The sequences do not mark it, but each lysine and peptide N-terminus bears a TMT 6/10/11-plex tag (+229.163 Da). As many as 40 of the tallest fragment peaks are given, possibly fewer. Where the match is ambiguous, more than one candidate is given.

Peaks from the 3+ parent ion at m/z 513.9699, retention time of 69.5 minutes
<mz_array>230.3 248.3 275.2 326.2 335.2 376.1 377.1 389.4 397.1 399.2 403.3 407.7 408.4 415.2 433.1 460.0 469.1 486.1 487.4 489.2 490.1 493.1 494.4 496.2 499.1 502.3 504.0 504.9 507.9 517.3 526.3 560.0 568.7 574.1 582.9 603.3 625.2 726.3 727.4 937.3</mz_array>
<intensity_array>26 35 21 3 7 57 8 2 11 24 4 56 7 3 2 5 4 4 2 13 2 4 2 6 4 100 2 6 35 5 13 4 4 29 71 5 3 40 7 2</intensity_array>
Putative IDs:
1. TFFTPNNIK, probability 0.99
Precursor mass error: +1.0 ppm
Matched intensity: 51%
Backbone bonds with an ion: 5 of 8
Protein: Probable ATP-dependent RNA helicase DDX5 (DDX5, P17844)
Residues: 443-451
Species: Homo sapiens
Neutral mass: 1538.888 Da
Specificity: one end was not made by the enzyme
Matched peaks: y(1) 376.1; y(1) 13C 377.1; b(5)-H2O++ 403.3; y(5)++ 407.7; b(6)++ 469.1; y(2) 489.2; y(2) 13C 490.1; precursor-H2O+++ 507.9; b(7)-H2O++ 517.3; b(7)++ 526.3; b(8)++ 582.9; y(3) 603.3; b(3) 625.2; b(4) 726.3; b(4) 13C 727.4; b(6) 937.3

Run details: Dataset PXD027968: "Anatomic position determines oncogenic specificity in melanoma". Organism: Homo sapiens. The sample: strain: WM3918; material: melanoma cells; genotype: CRKL overexpression; extract: anti-V5 immunoprecipitation; multiplexed groups: V5-tagged CRKL bait (6 replicates) and untagged CRKL control (5 replicates). Proteins were subjected to digestion with trypsin. Acquisition details: instrument Orbitrap Fusion Lumos, fragmentation CID. Fragment masses are of low resolution, good to about 0.5 m/z.